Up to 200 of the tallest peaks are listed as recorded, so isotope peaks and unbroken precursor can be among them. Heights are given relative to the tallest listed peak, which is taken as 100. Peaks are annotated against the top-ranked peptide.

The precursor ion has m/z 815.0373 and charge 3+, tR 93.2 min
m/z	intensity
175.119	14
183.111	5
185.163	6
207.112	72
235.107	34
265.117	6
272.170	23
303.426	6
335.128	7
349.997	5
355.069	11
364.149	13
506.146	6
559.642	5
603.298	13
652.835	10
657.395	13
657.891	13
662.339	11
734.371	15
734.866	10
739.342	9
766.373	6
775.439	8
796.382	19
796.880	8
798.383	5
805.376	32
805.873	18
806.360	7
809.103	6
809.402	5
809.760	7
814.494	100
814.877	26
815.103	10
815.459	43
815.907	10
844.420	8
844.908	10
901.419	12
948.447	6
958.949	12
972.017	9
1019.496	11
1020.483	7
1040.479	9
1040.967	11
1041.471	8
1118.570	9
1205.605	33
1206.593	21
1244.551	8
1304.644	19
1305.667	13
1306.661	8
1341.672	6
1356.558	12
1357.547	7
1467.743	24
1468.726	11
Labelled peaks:
175.12: y(1)
207.11: a(2)
235.11: b(2)
364.15: b(3)
603.30: y(10)²⁺
652.84: y(11)²⁺
662.34: y(5)
734.37: y(12)²⁺
775.44: y(6)
844.42: y(14)²⁺
901.42: y(15)²⁺
958.95: y(16)²⁺
1019.50: y(8)
1040.48: y(17)²⁺
1118.57: y(9)
1205.61: y(10)
1304.64: y(11)
1467.74: y(12)
Match: SFEYDNGYYVSVDEIKETER - 0.99
Modifications: none; Formula: C108H155N25O40; Theoretical neutral mass: 2442.0863 Da; Precursor mass error: +1.5 ppm; Intensity explained: 36%; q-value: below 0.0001; Order not fixed by the main ion series: S1-F2, G7-Y8, D13-E14, K16-E19

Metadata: The material is from Bacillus atrophaeus ATCC 9372. The sample: strain: ATCC 9372; material: spores; extract: SDS-PAGE single band, trypsin digest. The proteins underwent trypsin digestion. Analysis was carried out on Q Exactive HF.